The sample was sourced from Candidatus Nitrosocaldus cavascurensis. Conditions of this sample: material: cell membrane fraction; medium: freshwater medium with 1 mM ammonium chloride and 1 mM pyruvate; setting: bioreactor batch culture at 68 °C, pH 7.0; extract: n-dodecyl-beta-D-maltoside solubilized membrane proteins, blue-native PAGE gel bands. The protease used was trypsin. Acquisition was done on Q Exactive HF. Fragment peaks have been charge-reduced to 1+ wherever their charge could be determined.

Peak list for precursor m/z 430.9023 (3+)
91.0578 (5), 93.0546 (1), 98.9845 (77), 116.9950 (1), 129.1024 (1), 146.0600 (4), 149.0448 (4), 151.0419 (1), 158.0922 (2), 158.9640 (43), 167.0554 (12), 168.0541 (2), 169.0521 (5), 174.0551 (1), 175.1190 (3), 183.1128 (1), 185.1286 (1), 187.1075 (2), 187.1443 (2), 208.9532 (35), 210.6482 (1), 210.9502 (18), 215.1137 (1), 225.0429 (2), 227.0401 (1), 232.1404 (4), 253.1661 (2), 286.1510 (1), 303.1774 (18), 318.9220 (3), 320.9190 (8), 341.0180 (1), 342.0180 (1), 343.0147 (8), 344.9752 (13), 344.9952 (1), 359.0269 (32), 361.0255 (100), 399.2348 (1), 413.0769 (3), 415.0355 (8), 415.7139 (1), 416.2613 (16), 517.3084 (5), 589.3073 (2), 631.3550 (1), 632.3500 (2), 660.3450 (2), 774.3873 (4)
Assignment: LREW[Trp->Kynurenin]ANTLAGR
Conf.: toss-up
Identified fragments: y1-NH3 (158.0922) | y1 (175.1190) | y2-NH3 (215.1137) | y2 (232.1404) | b2-NH3 (253.1661) | y3-NH3 (286.1510) | y3 (303.1774) | b3 (399.2348) | y4 (416.2613) | y5 (517.3084) | b4 (589.3073) | y6 (631.3550) | a5 (632.3500) | b5 (660.3450) | b6 (774.3873)